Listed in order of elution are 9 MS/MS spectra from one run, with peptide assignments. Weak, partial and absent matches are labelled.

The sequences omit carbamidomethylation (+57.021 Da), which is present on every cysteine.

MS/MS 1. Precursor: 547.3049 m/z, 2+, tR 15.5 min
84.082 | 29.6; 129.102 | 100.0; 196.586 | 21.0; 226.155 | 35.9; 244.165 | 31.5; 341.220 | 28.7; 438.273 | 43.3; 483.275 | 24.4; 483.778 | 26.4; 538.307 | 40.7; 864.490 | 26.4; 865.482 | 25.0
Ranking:
#1 GATGSGPKPPPK	highly likely
Modifications: none | Theoretical neutral mass: 1092.5928 Da | Bond coverage: 5 of 11 | Neutral mass: 1092.595 Da
What each peak is: y_1-H2O 129.102 | y_4 438.273 | parent-H2O++ 538.307 | y_2-H2O 226.155 | y_2 244.165 | imm(K-NH3) 84.082 | y_3 341.220 | y_10++ isotope 483.778 | y_9 864.490 | y_10++ 483.275

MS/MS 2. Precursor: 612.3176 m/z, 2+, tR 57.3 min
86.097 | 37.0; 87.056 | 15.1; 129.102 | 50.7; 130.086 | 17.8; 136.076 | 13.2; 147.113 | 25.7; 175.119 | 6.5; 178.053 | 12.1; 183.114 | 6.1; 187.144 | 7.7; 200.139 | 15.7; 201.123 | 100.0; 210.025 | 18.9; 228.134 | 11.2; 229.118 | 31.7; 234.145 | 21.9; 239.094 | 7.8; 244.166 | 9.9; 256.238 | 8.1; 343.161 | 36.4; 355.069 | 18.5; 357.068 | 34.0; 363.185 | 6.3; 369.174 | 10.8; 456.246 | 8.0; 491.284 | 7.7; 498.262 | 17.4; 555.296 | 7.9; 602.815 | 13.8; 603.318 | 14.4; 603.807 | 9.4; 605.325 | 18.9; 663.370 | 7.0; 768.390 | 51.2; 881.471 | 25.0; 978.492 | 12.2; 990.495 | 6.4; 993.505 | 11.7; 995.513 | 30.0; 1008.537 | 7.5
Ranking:
#1 DLNLYNKESK	almost certain
Modifications: none | Theoretical neutral mass: 1222.6194 Da | Bond coverage: 8 of 9 | Protein match: Larval serum protein 1 beta chain (Lsp1beta, P11996) | Residues: 277-286 | Neutral mass: 1222.621 Da
What each peak is: a_2 201.123 | y_6 768.390 | y_1-H2O 129.102 | imm(L/I) 86.097 | b_3 343.161 | b_2 229.118 | y_8 995.513 | y_1 147.113 | y_7 881.471 | y_2 234.145 | y_5 605.325 | y_1-NH3 130.086 | y_8++ 498.262 | int LN-CO 200.139 | imm(N) 87.056 | parent-H2O++ 603.318 | imm(Y) 136.076 | y_8-NH3 978.492 | int LN 228.134 | parent-NH3++ 603.807 | b_4 456.246 | y_4 491.284 | b_8 990.495 | y_3 363.185

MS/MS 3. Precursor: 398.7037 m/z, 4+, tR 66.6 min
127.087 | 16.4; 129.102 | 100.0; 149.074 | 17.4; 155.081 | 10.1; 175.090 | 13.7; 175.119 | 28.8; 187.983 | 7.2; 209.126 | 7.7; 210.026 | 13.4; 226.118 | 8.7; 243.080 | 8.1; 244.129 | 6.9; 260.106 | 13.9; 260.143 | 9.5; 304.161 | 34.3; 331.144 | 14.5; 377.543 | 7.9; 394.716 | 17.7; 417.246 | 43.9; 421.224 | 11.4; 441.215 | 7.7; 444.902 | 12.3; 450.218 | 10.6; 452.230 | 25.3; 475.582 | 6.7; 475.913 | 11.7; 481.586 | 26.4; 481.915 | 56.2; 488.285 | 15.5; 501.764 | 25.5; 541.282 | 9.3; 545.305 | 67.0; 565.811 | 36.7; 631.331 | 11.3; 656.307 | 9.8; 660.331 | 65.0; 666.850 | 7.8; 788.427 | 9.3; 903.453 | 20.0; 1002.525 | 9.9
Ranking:
#1 MQAMKVDKDGALER	almost certain
Modifications: none | Theoretical neutral mass: 1590.7858 Da | Bond coverage: 12 of 13 | Neutral mass: 1590.786 Da
What each peak is: y_5 545.305 | y_6 660.331 | y_3 417.246 | y_10++ 565.811 | y_2 304.161 | y_1 175.119 | y_9++ 501.764 | y_8++ 452.230 | y_8 903.453 | y_7++ 394.716 | y_4 488.285 | b_3 331.144 | b_2 260.106 | y_12+++ 444.902 | y_11+++ 421.224 | y_11++ 631.331 | y_9 1002.525 | int MK 260.143 | y_7 788.427 | b_2-NH3 243.080 | y_10+++ 377.543 | y_12++ 666.850 | y_3++ 209.126 | int DK 244.129

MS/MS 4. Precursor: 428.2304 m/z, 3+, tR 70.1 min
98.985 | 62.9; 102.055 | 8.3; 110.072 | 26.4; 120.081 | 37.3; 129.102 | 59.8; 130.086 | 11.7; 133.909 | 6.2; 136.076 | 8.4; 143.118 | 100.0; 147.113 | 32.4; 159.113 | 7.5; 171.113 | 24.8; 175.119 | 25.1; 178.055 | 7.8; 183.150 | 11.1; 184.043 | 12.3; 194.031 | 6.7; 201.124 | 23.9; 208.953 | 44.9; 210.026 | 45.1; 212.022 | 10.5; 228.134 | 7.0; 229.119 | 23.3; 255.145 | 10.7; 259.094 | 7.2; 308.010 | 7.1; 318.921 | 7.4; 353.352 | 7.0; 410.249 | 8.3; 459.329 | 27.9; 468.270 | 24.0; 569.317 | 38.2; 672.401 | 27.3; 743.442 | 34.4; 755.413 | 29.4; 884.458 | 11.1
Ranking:
#1 GIVEESVTGVHR	highly likely
Modifications: none | Theoretical neutral mass: 1281.6677 Da | Bond coverage: 6 of 11 | Neutral mass: 1281.669 Da
What each peak is: a_2 143.118 | y_5 569.317 | y_7 755.413 | imm(H) 110.072 | y_1 175.119 | b_2 171.113 | y_4 468.270 | y_8 884.458 | imm(E) 102.055

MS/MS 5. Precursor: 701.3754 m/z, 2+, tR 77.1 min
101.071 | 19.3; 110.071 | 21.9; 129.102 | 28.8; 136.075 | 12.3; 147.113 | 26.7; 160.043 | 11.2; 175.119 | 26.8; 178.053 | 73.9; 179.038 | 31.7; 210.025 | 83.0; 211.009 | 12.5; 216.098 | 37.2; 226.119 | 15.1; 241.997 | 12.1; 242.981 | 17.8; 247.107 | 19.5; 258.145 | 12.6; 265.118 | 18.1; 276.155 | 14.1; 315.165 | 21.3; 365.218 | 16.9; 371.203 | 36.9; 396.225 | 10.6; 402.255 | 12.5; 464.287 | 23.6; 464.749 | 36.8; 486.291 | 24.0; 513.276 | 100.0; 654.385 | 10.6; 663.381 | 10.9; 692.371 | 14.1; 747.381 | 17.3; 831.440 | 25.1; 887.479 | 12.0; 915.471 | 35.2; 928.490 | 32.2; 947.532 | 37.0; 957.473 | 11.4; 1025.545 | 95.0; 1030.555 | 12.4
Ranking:
#1 SQVISQLEDARR	highly likely
Modifications: none | Theoretical neutral mass: 1400.7372 Da | Bond coverage: 4 of 11 | Protein match: Paramyosin, long form (Prm, P35415) | Residues: 235-246 | Neutral mass: 1400.736 Da
What each peak is: b_2 216.098 | y_6-H2O++ 371.203 | y_1 175.119 | b_3 315.165 | imm(Q) 101.071 | parent-H2O++ 692.371 | y_3 402.255 | y_8-NH3 957.473

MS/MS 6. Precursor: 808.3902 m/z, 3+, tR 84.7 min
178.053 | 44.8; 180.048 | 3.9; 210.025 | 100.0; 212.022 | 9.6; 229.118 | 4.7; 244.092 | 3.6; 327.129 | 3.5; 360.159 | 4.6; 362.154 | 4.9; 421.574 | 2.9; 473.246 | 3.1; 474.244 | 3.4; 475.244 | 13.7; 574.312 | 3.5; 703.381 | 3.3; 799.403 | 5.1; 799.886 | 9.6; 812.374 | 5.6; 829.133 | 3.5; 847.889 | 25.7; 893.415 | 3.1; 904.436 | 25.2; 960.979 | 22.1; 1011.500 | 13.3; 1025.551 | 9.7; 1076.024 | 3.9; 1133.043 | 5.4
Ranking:
#1 SANETLIASERADTATGMTSSGPR	highly likely
Modifications: none | Theoretical neutral mass: 2422.1394 Da | Bond coverage: 8 of 23 | Protein match: SAXO downstream of blistered (Sdb, A1Z9M5) | Residues: 206-229 | Neutral mass: 2422.149 Da
What each peak is: y_17++ 847.889 | y_18++ 904.436 | y_19++ 960.979 | y_20++ 1011.500 | y_16++ 812.374 | y_22++ 1133.043 | y_21++ 1076.024 | y_9 893.415

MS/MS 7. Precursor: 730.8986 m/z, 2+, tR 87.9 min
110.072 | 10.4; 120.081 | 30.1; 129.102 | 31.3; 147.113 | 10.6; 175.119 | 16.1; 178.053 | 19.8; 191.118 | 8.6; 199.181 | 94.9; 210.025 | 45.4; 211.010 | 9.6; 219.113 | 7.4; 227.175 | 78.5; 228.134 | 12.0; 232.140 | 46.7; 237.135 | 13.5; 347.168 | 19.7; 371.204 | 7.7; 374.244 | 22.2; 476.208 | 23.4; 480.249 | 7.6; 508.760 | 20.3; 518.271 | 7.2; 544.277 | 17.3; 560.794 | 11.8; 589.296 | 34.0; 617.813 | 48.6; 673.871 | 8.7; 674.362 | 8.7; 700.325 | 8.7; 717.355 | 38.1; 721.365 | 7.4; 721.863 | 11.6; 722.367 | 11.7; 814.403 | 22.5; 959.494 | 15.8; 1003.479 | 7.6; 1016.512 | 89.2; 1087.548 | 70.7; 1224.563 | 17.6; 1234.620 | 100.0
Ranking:
#1 LIFAGK(+114.04)QLEDGR	almost certain
Modifications: a diglycine remnant of ubiquitin on K6 | Theoretical neutral mass: 1459.7783 Da | Bond coverage: 11 of 11 | Neutral mass: 1459.783 Da
What each peak is: y_10 1234.620 | a_2 199.181 | y_8 1016.512 | b_2 227.175 | y_9 1087.548 | y_10++ 617.813 | y_2 232.140 | y_6 717.355 | y_5 589.296 | imm(F) 120.081 | y_4 476.208 | b_3 374.244 | y_8++ 508.760 | y_3 347.168 | y_9++ 544.277 | y_1 175.119 | y_7 959.494 | y_6-NH3 700.325 | y_11++ 674.362 | int FA-CO 191.118 | int K(+114.04)Q 371.204 | y_7++ 480.249 | int FA 219.113 | int FAGK(+114.04) 518.271

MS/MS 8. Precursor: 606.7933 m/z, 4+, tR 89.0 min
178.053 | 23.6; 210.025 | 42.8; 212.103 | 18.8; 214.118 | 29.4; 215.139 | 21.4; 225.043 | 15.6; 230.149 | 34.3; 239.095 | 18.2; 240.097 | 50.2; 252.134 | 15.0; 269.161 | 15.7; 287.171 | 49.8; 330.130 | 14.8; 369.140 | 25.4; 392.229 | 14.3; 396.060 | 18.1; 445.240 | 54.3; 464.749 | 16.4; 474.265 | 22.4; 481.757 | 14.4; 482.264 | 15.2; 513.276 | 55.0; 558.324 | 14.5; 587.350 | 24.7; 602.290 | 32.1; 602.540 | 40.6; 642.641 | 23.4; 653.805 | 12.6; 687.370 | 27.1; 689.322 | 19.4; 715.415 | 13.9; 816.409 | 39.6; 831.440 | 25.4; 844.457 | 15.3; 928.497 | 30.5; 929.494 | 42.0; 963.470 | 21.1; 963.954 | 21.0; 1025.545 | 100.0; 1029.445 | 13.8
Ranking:
#1 QQEISEDDHDGIKIEELPNSK	highly likely
Modifications: none | Theoretical neutral mass: 2423.1452 Da | Bond coverage: 6 of 20 | Protein match: Protein smoothened (smo, P91682) | Residues: 839-859 | Neutral mass: 2423.144 Da
What each peak is: y_4 445.240 | b_2-NH3 240.097 | y_8 929.494 | parent-NH3++++ 602.540 | y_7 816.409 | parent-H2O++++ 602.290 | y_4-H2O++ 214.118 | y_6 687.370 | b_3-NH3 369.140 | y_17+++ 642.641 | y_5 558.324

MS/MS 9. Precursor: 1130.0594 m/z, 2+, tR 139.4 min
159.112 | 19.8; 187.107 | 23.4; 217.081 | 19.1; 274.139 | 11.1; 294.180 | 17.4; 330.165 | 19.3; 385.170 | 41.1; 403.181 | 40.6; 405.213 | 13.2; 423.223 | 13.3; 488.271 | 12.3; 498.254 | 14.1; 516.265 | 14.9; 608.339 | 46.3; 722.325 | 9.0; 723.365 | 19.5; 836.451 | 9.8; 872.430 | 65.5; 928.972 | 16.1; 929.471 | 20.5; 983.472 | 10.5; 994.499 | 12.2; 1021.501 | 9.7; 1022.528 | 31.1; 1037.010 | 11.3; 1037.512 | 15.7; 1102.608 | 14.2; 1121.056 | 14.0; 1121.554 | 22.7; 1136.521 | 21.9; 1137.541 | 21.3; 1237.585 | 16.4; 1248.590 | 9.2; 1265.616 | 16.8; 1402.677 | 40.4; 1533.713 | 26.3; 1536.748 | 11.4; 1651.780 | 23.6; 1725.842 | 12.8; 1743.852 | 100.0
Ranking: not identified
Neutral mass: 2258.104 Da
A peptide near this m/z would explain some peaks: SVSELPIMHQDWLNGKEFK [z=2] - b_2 187.107 | b_3 274.139 | y_2 294.180 | b_4 403.181 | y_3 423.223 | b_5 516.265 | y_5 608.339 | b_9 994.499 | b_11 1237.585 | b_13 1536.748

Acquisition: The sample was sourced from Drosophila melanogaster. Conditions of this sample: material: whole larvae lysate; extract: anti-Myc immunoprecipitation. The enzyme used for digestion was trypsin. Spectra from Q Exactive.